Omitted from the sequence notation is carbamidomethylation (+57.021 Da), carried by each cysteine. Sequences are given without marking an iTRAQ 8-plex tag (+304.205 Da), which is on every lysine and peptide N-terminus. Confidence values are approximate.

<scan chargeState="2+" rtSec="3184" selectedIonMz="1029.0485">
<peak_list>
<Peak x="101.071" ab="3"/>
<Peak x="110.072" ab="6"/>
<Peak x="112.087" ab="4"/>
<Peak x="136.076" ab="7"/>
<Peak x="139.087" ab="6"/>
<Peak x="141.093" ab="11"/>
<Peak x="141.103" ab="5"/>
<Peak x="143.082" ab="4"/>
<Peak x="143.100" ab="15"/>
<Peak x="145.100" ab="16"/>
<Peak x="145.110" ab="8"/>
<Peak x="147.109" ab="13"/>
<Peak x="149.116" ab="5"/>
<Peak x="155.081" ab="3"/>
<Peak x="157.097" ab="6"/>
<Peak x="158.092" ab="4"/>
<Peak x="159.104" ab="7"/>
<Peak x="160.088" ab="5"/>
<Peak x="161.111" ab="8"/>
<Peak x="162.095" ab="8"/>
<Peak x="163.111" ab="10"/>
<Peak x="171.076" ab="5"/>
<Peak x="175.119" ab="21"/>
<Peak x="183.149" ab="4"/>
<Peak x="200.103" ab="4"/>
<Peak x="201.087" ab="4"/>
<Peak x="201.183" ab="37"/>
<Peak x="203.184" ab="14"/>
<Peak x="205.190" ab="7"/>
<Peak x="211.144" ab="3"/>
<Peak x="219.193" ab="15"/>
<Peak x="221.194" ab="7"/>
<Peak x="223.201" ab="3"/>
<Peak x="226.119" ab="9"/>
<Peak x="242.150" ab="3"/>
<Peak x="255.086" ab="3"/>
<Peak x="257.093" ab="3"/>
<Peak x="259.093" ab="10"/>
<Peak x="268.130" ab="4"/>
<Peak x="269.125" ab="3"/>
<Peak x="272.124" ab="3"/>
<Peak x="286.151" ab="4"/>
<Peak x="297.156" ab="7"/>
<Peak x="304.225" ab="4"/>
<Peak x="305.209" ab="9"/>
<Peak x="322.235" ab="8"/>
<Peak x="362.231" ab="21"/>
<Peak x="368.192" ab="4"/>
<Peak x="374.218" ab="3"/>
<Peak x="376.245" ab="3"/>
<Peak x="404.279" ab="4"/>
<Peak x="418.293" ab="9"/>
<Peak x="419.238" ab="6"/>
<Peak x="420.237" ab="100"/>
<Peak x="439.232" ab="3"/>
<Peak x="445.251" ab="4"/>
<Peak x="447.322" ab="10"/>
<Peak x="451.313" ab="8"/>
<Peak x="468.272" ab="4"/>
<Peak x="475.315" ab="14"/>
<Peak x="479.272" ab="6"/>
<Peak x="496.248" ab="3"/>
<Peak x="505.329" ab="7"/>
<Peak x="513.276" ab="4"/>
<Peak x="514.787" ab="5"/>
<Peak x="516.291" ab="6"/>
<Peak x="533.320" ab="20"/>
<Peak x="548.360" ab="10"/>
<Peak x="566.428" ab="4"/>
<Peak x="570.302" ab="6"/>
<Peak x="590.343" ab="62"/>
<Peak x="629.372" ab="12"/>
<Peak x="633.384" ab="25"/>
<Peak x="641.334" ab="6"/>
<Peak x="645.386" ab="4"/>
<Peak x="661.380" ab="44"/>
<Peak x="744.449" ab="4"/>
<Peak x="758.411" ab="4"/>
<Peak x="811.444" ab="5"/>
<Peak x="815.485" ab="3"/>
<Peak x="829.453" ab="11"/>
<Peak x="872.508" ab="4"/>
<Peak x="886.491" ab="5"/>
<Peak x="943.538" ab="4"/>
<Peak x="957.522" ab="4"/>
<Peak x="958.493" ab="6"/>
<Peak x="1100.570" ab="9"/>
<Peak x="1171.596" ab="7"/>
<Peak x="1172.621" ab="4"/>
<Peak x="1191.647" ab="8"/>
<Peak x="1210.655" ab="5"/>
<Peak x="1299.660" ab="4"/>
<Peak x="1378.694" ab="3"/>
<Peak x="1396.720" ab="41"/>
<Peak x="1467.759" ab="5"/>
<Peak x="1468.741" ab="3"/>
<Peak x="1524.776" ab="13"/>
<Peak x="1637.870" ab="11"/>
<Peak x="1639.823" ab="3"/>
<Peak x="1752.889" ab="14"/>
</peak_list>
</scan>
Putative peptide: DLGAPQAAAEAELAAAQR
How sure: confident
Chemical formula: C80[13C]7H145N26[15N]O30
Calculated monoisotopic mass: 2056.0856 Da
Bond coverage: 14 of 17
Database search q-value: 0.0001
Protein match: Laminin subunit alpha-5 (LAMA5, O15230)
Residues: 2330-2347
Organism: Homo sapiens
Residues the ladder does not order: P5-Q6, A16-Q17
Fragment matches:
y1	175.119
y3	374.218
y4	445.251
y5	516.291
y6	629.372
y7	758.411
y8	829.453
y9	958.493
y11	1100.570
y12	1171.596
y14	1396.720
y15	1467.759
y16	1524.776
y17	1637.870
b1	420.237
b2	533.320
b3	590.343
b4	661.380
b6	886.491
b7	957.522
b11	1299.660
y1-NH3	158.092
y2-NH3	286.151
y8-H2O	811.444
y13-H2O^2+	641.334
y14-H2O	1378.694
b10-H2O	1210.655
a2	505.329
a4	633.384
internal AA	143.082
internal QA	200.103
internal AE	201.087
internal PQ	226.119
internal LGA	242.150
internal AAE	272.124
internal APQ	297.156
internal APQA	368.192
internal PQAAA	439.232
Q immonium	101.071
R-NH3 immonium	112.087

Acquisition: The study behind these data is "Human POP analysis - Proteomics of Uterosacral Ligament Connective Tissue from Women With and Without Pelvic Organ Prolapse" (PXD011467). Source organism: Homo sapiens. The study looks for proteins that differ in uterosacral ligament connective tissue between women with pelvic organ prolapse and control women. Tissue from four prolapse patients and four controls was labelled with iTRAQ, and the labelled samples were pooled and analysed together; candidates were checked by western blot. Conditions of this sample: material: uterosacral ligament connective tissue. The digestion used trypsin. Acquisition instrument: Q Exactive.